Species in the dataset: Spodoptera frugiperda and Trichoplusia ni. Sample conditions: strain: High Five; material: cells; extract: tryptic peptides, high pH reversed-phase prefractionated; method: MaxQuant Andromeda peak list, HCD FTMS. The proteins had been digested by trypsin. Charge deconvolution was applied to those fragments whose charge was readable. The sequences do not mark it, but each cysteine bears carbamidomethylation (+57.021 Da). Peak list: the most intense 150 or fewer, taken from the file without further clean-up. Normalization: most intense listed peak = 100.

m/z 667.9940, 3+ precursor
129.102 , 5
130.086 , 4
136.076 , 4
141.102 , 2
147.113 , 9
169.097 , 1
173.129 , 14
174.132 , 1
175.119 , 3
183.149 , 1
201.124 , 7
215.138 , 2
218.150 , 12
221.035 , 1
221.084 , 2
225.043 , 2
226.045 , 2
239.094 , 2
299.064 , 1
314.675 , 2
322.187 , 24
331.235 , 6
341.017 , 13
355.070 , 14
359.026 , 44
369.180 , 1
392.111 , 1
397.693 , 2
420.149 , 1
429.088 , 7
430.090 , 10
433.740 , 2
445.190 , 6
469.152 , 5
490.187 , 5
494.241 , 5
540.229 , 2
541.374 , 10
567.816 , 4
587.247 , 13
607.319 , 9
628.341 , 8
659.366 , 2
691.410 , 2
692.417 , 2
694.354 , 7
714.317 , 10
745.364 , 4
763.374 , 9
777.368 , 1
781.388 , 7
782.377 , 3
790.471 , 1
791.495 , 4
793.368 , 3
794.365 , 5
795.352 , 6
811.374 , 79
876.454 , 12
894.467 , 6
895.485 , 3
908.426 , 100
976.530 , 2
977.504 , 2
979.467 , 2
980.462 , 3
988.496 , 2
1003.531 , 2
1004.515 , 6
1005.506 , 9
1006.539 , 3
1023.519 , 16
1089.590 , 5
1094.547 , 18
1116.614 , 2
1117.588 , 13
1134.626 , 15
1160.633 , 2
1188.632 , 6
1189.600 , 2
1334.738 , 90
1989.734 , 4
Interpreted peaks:
y1 +R	175.119
y2 +F	322.187
y6	714.317
y7 +P	811.374
y8 +P	908.426
y9 +A	979.467
b5	494.241
b6 +L	607.319
b7 +S	694.354
b8 +S	781.388
b9 +L	894.467
b10 +E	1023.519
b11 +A	1094.547
y7-H2O	793.368
b8-H2O	763.374
b9-H2O	876.454
b10-H2O	1005.506
internal AP-CO	141.102
internal AP	169.097
internal LS-CO	173.129
internal LS	201.124
internal PPGGYD	587.247
Imm-Y	136.076
internal LS-CO isotope	174.132
Putative IDs:
- GALHDLSSLEAPPGGYDFR, almost certain
Mods: none
Chemical formula: C89H132N24O29
Calculated mass: 2000.9592 Da
Error: +0.5 ppm
Intensity explained: 49%
Bonds covered: 11 of 18
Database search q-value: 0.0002
Measured neutral mass: 2000.960 Da